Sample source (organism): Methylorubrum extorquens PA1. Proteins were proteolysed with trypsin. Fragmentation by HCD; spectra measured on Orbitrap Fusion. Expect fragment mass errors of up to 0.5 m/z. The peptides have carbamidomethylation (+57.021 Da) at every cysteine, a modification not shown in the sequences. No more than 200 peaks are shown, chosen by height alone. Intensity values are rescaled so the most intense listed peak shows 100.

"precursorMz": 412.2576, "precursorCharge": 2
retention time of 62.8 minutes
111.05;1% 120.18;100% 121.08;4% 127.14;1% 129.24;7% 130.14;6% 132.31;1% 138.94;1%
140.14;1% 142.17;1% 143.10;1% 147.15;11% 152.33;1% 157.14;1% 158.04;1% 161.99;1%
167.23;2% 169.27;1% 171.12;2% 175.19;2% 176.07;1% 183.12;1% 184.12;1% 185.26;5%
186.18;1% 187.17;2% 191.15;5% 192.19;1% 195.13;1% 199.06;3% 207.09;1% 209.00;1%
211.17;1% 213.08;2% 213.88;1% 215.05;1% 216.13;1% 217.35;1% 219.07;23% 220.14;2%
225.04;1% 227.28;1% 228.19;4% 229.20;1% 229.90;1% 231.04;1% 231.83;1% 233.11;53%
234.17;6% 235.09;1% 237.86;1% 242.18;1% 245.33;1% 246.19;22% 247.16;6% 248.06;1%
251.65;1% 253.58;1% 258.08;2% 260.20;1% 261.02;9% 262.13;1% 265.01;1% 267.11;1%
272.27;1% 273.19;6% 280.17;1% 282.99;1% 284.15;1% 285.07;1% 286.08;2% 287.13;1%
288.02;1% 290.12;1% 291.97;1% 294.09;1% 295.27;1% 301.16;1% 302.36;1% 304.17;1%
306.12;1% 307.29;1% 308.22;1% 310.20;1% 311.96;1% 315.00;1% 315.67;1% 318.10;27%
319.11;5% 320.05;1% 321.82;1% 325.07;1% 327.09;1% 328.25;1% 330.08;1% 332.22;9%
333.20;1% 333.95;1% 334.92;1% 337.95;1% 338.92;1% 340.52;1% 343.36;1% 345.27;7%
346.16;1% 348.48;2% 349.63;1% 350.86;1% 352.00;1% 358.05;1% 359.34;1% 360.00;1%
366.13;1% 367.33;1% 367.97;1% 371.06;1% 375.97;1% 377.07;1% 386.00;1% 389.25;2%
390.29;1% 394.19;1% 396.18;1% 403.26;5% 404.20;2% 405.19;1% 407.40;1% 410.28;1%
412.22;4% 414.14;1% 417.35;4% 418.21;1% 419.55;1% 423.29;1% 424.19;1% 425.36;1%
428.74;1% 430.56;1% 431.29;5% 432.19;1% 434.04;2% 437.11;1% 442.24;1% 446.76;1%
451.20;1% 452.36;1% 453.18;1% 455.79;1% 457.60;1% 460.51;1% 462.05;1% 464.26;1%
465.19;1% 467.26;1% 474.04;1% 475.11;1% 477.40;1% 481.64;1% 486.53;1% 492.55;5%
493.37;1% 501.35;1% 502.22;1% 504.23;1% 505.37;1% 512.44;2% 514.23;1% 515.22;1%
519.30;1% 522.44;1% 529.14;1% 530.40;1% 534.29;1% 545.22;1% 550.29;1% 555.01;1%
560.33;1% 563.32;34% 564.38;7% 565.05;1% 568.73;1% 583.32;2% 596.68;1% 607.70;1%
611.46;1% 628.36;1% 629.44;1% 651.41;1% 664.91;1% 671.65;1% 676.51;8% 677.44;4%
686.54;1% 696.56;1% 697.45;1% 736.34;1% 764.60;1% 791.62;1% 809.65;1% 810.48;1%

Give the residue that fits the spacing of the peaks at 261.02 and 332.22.
Here the gap is 71.20, a match for alanine (A) with its residue mass of 71.04.

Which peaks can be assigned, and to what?
  147.15 y1 +K
  246.19 y2 +V
  345.27 y3 +V
  563.32 y5 +AF
  676.51 y6 +L
  261.02 b2 +FL
  332.22 b3 +A
  677.44 b6 +FVV
  228.19 y2-H2O
  233.11 a2
  403.26 precursor-H2O++
  564.38 y5 isotope

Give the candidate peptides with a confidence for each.
  FLAFVVK	very high, 99%